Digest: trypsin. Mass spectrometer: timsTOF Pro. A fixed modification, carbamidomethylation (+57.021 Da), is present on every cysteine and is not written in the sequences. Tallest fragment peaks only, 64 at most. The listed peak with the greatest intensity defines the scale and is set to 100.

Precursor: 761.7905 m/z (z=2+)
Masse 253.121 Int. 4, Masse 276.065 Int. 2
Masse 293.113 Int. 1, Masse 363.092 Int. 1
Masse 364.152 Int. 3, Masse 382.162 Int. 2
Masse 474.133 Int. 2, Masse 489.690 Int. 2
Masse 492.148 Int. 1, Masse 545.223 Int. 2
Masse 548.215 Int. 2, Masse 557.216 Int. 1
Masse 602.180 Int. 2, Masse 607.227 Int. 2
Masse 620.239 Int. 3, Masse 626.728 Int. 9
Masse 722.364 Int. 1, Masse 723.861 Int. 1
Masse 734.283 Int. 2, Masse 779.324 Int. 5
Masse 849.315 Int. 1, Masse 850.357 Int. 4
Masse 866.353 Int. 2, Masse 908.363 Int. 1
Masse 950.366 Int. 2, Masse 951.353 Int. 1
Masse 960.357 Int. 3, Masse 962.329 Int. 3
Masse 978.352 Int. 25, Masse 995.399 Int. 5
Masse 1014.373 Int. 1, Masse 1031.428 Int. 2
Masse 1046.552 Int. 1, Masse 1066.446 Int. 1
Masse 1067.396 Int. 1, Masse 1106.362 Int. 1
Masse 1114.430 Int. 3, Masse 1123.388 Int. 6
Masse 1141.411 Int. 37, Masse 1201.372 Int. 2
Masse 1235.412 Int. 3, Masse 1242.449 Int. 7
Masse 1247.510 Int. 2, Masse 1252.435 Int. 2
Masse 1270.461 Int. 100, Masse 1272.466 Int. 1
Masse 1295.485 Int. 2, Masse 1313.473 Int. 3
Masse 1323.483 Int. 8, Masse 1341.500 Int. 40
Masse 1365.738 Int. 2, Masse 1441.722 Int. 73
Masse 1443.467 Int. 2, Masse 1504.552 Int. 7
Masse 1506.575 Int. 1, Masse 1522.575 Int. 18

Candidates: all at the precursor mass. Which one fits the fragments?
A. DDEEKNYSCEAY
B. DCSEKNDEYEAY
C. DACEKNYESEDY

Candidate B.

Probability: 99%
Fragment ions: 253.121 (y2), 276.065 (b2), 293.113 (int EY), 363.092 (b3), 364.152 (y3-H2O), 382.162 (y3), 474.133 (b4-H2O), 492.148 (b4), 545.223 (y4), 620.239 (b5), 626.728 (b10-H2O++), 734.283 (b6), 849.315 (b7), 960.357 (b8-H2O), 978.352 (b8), 1031.428 (y8), 1123.388 (b9-H2O), 1141.411 (b9), 1247.510 (y10), 1252.435 (b10-H2O), 1270.461 (b10), 1323.483 (b11-H2O), 1341.500 (b11), 1522.575 (prec)